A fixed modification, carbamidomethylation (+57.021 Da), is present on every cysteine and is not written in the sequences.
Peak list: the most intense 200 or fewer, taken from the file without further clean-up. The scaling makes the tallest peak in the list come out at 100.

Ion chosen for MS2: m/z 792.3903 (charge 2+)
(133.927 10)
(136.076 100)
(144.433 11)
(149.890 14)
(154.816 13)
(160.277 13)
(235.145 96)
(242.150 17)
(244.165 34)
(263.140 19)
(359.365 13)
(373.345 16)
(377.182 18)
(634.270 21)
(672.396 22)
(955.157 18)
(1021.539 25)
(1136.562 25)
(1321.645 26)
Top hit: VYNADYWTVDLPK (99%)
PTMs: none | Formula: C75H106N16O22 | Theoretical neutral mass: 1582.7668 Da | Precursor mass error: -0.4 ppm | Share of listed intensity explained: 71% | Cleavages seen: 6 of 12 | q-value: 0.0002 | Measured neutral mass: 1582.766 Da
Peaks accounted for: 244.165 y2, 672.396 y6, 1021.539 y8, 1136.562 y9, 1321.645 y11, 263.140 b2, 377.182 b3, 235.145 a2, 136.076 imm Y

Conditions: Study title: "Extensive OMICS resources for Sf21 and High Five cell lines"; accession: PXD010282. Organisms in this study: Spodoptera frugiperda and Trichoplusia ni. Sample details: strain: High Five; material: cells; extract: tryptic peptides, high pH reversed-phase prefractionated; method: MaxQuant Andromeda peak list, HCD FTMS. Digested with trypsin. Note that fragments of known charge are reported as if singly charged.